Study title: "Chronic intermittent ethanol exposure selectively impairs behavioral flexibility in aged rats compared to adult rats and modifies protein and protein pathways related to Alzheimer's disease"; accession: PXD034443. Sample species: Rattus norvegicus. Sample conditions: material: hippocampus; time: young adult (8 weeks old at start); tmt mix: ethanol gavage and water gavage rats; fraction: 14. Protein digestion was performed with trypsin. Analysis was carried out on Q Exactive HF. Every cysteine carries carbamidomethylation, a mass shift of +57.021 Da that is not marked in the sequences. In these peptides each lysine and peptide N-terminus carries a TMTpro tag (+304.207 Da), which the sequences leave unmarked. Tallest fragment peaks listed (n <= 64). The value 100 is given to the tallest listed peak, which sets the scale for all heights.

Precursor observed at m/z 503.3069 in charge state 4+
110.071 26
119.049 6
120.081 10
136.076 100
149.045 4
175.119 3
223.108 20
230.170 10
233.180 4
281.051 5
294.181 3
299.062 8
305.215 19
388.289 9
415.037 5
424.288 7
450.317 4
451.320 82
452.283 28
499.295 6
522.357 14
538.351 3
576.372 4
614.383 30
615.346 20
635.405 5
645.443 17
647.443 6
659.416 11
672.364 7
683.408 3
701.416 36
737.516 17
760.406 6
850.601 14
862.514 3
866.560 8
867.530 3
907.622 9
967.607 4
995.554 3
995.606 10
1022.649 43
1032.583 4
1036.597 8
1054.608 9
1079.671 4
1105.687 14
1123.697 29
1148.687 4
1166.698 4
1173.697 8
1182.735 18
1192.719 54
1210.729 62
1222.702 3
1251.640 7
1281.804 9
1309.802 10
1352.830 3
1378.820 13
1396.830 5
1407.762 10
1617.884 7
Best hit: KIGDTSVSYK, 0.99
Chemical formula: C72[13C]21H155N15[15N]6O26 | Calculated mass: 2009.1979 Da | Precursor error: +0.3 ppm | Matched intensity: 62% | Backbone bonds with an ion: 9 of 9 | Taxon: Rattus norvegicus
Peak assignments:
110.071 26 ?
119.049 6 ?
120.081 10 ?
136.076 100 imm Y
149.045 4 ?
175.119 3 ?
223.108 20 ?
230.170 10 ?
233.180 4 ?
281.051 5 ?
294.181 3 ?
299.062 8 ?
305.215 19 intact tag
388.289 9 ?
415.037 5 ?
424.288 7 ?
450.317 4 ?
451.320 82 y1
452.283 28 ?
499.295 6 ?
522.357 14 ?
538.351 3 ?
576.372 4 ?
614.383 30 y2
615.346 20 ?
635.405 5 ?
645.443 17 ?
647.443 6 ?
659.416 11 ?
672.364 7 ?
683.408 3 y3-H2O
701.416 36 y3
737.516 17 b1
760.406 6 ?
850.601 14 b2
862.514 3 ?
866.560 8 ?
867.530 3 ?
907.622 9 b3
967.607 4 ?
995.554 3 ?
995.606 10 ?
1022.649 43 b4
1032.583 4 ?
1036.597 8 ?
1054.608 9 ?
1079.671 4 ?
1105.687 14 b5-H2O
1123.697 29 b5
1148.687 4 ?
1166.698 4 ?
1173.697 8 ?
1182.735 18 a6
1192.719 54 b6-H2O
1210.729 62 b6
1222.702 3 ?
1251.640 7 ?
1281.804 9 a7
1309.802 10 b7
1352.830 3 ?
1378.820 13 b8-H2O
1396.830 5 b8
1407.762 10 ?
1617.884 7 ?